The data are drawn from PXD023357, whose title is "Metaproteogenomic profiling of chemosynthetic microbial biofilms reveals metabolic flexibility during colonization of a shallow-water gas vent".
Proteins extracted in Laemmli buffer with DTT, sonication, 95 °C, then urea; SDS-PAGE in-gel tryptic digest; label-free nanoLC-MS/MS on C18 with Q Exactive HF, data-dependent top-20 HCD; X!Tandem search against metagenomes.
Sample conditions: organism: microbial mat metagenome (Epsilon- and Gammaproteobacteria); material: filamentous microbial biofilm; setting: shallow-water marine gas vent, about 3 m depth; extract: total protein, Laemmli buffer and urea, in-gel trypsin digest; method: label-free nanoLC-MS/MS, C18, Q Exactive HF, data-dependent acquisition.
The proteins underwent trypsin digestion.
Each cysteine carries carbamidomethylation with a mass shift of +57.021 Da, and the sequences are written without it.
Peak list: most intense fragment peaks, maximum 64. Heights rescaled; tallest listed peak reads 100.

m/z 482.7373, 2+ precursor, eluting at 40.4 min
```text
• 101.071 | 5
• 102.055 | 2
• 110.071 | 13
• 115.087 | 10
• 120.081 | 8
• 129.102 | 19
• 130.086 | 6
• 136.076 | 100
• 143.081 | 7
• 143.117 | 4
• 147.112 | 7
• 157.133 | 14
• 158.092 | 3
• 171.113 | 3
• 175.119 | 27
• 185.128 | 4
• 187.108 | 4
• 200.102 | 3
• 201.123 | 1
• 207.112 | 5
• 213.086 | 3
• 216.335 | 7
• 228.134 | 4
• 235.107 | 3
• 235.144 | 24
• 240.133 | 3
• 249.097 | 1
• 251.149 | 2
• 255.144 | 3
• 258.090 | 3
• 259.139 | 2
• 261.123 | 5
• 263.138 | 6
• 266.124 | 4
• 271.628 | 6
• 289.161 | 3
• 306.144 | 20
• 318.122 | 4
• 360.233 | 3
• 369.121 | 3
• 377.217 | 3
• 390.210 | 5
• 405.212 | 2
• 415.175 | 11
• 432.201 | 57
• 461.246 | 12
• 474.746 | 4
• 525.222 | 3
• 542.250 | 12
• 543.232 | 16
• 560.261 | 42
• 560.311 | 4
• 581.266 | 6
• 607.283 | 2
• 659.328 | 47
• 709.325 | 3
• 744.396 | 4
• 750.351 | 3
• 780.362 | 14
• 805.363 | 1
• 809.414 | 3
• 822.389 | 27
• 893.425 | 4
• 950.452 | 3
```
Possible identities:
- AAYVQPCR, 99%
PTMs: only the fixed ones
Formula: C41H65N13O12S
Calculated mass: 963.4596 Da
Mass error: +0.4 ppm
Explained intensity: 69%
Backbone bonds with an ion: 6 of 7
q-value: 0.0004
Neutral mass: 963.460 Da
Order not shown by the fragments: P6-C7
Annotation: 101.071 Q immonium, 115.087 a2, 136.076 Y immonium, 143.081 b2, 158.092 y1-NH3, 175.119 y1, 207.112 int AY-CO, 228.134 int VQ, 235.107 int AY, 235.144 int YV-CO, 258.090 int PC, 263.138 int YV, 306.144 b3, 318.122 y2-NH3, 377.217 a4, 405.212 b4, 415.175 y3-NH3, 432.201 y3, 542.250 y4-H2O, 543.232 y4-NH3, 560.261 y4, 659.328 y5, 805.363 y6-NH3, 822.389 y6, 893.425 y7